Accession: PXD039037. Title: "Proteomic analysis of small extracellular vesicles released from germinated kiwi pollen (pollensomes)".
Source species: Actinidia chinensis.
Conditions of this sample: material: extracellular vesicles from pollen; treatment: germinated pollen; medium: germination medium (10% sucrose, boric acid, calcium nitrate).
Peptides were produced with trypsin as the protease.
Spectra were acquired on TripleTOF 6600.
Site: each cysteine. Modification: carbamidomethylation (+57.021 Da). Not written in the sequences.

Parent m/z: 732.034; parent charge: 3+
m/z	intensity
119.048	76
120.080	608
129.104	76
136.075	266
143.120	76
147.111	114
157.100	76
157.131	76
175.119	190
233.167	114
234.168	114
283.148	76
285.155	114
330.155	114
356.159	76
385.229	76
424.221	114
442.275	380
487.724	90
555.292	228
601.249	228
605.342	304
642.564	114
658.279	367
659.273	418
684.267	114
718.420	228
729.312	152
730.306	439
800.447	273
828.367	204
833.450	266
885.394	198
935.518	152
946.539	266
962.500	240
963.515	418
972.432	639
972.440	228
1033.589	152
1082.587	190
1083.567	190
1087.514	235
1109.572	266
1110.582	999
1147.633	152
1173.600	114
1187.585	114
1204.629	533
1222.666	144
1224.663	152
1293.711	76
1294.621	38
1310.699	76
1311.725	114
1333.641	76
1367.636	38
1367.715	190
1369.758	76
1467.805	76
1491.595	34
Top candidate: LDRPGLFYFISGVAGHCER (prob. 99%)
Modified residues: only the fixed ones
Elemental formula: C99H148N28O27S
Theoretical neutral mass: 2193.0789 Da
Intensity explained: 37%
From protein: Early nodulin-like protein (CEY00_Acc21863, A0A2R6PRM4)
Taxon: Actinidia chinensis
Residues the ladder does not order: L1-Y8, H16-E18
Peak assignments:
119.048	76	?
120.080	608	immonium F
129.104	76	?
136.075	266	immonium Y
143.120	76	?
147.111	114	?
157.100	76	?
157.131	76	?
175.119	190	y(1)
233.167	114	?
234.168	114	?
283.148	76	?
285.155	114	internal GVAG
330.155	114	?
356.159	76	y(6)-18^2
385.229	76	?
424.221	114	internal LFY
442.275	380	?
487.724	90	?
555.292	228	b(9)^2
601.249	228	y(4)
605.342	304	?
642.564	114	?
658.279	367	y(5)
659.273	418	?
684.267	114	?
718.420	228	?
729.312	152	y(6)
730.306	439	?
800.447	273	?
828.367	204	y(7)
833.450	266	?
885.394	198	y(8)
935.518	152	?
946.539	266	?
962.500	240	b(8)
963.515	418	?
972.432	639	y(9)
972.440	228	?
1033.589	152	?
1082.587	190	?
1083.567	190	?
1087.514	235	?
1109.572	266	b(9)
1110.582	999	?
1147.633	152	?
1173.600	114	?
1187.585	114	?
1204.629	533	b(10)-18
1222.666	144	b(10)
1224.663	152	?
1293.711	76	?
1294.621	38	?
1310.699	76	?
1311.725	114	?
1333.641	76	?
1367.636	38	?
1367.715	190	?
1369.758	76	?
1467.805	76	?
1491.595	34	?